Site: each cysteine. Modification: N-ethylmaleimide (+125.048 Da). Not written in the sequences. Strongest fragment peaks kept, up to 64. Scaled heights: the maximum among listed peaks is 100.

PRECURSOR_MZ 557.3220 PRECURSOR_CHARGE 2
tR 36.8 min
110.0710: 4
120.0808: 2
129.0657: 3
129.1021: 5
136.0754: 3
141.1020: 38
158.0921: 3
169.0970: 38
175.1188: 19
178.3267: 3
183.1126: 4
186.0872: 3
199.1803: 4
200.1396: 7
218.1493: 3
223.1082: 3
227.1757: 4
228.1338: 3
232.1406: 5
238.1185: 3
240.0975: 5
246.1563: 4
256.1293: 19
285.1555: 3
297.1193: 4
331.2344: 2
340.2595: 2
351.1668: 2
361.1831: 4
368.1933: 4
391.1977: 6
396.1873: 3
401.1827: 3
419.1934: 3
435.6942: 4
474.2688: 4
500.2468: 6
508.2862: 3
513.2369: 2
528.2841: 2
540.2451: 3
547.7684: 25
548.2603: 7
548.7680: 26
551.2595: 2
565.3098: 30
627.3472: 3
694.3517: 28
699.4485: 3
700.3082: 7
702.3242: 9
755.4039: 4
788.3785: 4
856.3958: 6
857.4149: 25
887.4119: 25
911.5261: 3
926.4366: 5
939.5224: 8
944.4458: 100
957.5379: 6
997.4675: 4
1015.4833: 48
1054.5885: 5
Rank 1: REELVQLAR 90%
Mods: none
Chemical formula: C47H84N16O15
Precursor mass error: -0.7 ppm
Share of listed intensity explained: 12%
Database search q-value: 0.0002
Order taken from the database: none
Marked peaks:
- y1, 175.1188
- y2, 246.1563
- y6, 699.4485
- y8, 957.5379
- b4, 528.2841
- b5, 627.3472
- b6, 755.4039
- b8, 939.5224
- y1-17, 158.0921
- b4-17^2, 256.1293
- a8, 911.5261
Probable co-eluting peptide: QVGQCLEGR (2+, m/z 557.77): b2 228.1338, y2 232.1406, b3 285.1555, y3 361.1831, y4 474.2688, y5 702.3242

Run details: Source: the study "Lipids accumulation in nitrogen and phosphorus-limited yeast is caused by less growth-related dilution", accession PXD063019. Organisms in this study: Yarrowia lipolytica and Rhodotorula toruloides. Conditions of this sample: strain: IFO0880; material: cells; method: label-free data-dependent acquisition, Orbitrap Fusion Lumos. Enzyme: trypsin. Fragmentation mode: HCD.